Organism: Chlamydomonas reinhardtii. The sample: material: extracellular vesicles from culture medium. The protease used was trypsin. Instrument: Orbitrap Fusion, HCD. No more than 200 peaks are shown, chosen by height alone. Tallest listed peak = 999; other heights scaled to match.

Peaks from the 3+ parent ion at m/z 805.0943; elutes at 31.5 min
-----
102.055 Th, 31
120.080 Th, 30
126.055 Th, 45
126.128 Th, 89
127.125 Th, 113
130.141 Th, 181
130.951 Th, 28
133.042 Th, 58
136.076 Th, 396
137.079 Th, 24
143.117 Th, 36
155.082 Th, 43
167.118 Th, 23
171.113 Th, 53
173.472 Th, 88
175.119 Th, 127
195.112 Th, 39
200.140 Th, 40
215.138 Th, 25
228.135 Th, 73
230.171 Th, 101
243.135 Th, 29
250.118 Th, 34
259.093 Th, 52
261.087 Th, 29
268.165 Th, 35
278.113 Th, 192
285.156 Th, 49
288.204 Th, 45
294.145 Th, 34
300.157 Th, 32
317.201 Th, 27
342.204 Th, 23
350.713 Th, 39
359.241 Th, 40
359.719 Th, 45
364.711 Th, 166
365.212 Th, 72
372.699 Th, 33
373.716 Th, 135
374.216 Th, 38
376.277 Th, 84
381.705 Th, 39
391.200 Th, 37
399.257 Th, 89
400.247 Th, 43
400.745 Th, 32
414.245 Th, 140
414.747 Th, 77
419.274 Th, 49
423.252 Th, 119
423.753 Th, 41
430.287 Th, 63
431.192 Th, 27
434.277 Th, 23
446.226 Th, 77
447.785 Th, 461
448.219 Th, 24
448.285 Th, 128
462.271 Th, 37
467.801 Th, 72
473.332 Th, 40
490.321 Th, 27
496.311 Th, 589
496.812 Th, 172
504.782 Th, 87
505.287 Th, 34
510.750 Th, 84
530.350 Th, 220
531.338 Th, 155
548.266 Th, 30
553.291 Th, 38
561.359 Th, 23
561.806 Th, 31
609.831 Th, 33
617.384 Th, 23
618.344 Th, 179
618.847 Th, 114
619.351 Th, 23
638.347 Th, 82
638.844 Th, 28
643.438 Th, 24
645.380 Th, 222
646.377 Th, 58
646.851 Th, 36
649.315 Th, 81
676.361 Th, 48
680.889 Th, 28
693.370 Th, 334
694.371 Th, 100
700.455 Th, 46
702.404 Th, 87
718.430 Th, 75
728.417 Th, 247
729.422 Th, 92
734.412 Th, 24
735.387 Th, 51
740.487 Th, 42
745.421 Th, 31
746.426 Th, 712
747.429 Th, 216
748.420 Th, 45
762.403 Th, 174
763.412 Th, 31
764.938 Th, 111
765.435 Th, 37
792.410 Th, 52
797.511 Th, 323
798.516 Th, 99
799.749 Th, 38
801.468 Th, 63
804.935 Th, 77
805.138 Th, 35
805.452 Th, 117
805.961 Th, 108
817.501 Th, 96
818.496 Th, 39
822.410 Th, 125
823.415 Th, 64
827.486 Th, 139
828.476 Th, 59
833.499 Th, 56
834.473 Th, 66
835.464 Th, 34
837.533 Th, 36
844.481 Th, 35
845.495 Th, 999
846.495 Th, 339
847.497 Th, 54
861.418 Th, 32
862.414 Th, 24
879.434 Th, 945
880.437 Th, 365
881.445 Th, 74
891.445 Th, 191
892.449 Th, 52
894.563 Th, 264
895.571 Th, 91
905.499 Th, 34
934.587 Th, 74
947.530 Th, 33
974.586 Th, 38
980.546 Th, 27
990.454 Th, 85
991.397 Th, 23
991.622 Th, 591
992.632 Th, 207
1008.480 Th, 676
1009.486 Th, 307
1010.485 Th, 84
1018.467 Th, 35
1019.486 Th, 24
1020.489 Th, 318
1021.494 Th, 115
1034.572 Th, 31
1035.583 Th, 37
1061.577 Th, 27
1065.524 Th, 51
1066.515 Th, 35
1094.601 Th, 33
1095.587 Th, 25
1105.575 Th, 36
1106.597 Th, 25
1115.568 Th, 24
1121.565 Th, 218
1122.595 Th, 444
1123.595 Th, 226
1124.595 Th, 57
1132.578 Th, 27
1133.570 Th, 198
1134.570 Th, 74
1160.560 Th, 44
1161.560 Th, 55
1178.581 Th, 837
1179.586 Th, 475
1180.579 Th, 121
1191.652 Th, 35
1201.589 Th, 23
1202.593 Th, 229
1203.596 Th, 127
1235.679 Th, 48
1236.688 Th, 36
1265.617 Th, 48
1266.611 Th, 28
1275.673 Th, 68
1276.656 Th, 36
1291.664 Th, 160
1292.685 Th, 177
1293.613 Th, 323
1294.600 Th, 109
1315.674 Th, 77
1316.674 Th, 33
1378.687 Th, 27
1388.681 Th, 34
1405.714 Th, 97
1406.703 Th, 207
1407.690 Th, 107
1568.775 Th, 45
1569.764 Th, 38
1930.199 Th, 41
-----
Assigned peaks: 845.495 b6; 879.434 y8; 1178.581 y11; 746.426 b5; 1008.480 y9; 1179.586 y11 iso1; 1122.595 b8; 136.076 immonium Y; 880.437 y8 iso1; 846.495 b6 iso1; 693.370 y6; 1009.486 y9 iso1; 728.417 b5-H2O; 1123.595 b8 iso1; 645.380 b4; 1121.565 y10; 747.429 b5 iso1; 278.113 internal YN; 130.141 reporter ion; 1291.664 y12; 531.338 b3; 827.486 b6-H2O; 175.119 y1; 822.410 y7; 127.125 reporter ion; 230.171 whole tag; 694.371 y6 iso1; 1405.714 y13; 817.501 a6; 729.422 b5-H2O iso1; 126.128 reporter ion; 990.454 y9-H2O; 1010.485 y9 iso2; 718.430 a5; 881.445 y8 iso2; 228.135 internal NL; 1275.673 b10-NH3; 823.415 y7 iso1; 430.287 b2; 828.476 b6-NH3; 1124.595 b8 iso2; 1161.560 y11-NH3; 847.497 b6 iso2; 171.113 internal LG; 285.156 internal NLG; 1235.679 b9; 1568.775 y14; 288.204 y2; 1160.560 y11-H2O; 200.140 internal NL-CO; 359.241 y3; 391.200 internal YNL; 1105.575 b8-NH3; 1236.688 b9 iso1; 143.117 internal LG-CO; 250.118 internal YN-CO; 1388.681 y13-NH3; 1094.601 a8; 300.157 internal GLE; 861.418 y8-H2O; 102.055 immonium E; 243.135 internal LE; 317.201 b1; 215.138 internal LT; 862.414 y8-H2O iso1; 137.079 immonium Y iso1; 448.219 internal YNLG; 617.384 a4
Proposed peptide: [TMT6plex]-SLTNTVYNLGLEGEYGNALR (99%)
Molecular formula: C103[13C]4H170N27[15N]O35 | Calculated monoisotopic mass: 2412.2488 Da | Share of listed intensity explained: 51% | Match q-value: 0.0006 | Taxon: Chlamydomonas reinhardtii | Neutral mass: 2412.261 Da